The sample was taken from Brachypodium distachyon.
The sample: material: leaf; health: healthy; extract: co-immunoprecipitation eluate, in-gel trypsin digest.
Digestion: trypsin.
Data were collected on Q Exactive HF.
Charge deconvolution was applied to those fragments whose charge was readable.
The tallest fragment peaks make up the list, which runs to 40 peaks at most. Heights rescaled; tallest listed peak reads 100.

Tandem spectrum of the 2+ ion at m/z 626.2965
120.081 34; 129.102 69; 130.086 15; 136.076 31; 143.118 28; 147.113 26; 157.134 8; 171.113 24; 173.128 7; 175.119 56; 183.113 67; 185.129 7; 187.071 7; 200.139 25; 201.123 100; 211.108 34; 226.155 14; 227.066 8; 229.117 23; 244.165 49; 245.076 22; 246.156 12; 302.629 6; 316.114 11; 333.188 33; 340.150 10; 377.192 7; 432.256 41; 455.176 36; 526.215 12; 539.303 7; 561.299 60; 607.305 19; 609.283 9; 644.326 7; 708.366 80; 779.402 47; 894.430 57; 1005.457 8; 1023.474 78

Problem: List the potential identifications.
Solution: EVEDAFEVSAR
Estimated probability: 99%

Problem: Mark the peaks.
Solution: 120.081 -> immonium F | 175.119 -> y1 | 187.071 -> DA internal | 201.123 -> a2 | 211.108 -> b2-H2O | 227.066 -> ED-H2O internal | 229.117 -> b2 | 245.076 -> ED internal | 246.156 -> y2 | 316.114 -> EDA internal | 333.188 -> y3 | 340.150 -> b3-H2O | 432.256 -> y4 | 455.176 -> b4-H2O | 526.215 -> b5-H2O | 561.299 -> y5 | 708.366 -> y6 | 779.402 -> y7 | 894.430 -> y8 | 1005.457 -> y9-H2O | 1023.474 -> y9

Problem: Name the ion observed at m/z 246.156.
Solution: Peak m/z 246.156 -> y2: the last 2 residues (AR), charge 1+.

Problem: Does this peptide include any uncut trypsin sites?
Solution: No missed cleavages.

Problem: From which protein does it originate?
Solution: Enoyl reductase (ER) domain-containing protein (LOC100834423, I1I971), residues 343 to 353.

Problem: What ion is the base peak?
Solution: m/z: 201.123 | Ion: a2 | Description: the first 2 residues (EV), charge 1+, minus CO